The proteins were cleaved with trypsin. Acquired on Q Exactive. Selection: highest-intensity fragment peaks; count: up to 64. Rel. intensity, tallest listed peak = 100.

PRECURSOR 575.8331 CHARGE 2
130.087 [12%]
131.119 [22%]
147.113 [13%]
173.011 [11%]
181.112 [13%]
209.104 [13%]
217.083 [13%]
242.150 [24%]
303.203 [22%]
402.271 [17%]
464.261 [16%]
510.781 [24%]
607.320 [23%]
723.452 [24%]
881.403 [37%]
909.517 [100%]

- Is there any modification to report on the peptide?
  Yes, it is modified: formylation on K9.

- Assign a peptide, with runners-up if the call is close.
  LQGEIAHVK[Formyl]K
Est. probability: 0.90

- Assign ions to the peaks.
  y1-NH3 130.087
y1 147.113
int(AH) 209.104
b2 242.150
y2 303.203
y3 402.271
int(AHVK[Formyl]) 464.261
y9-NH3²⁺ 510.781
y6 723.452
y8 909.517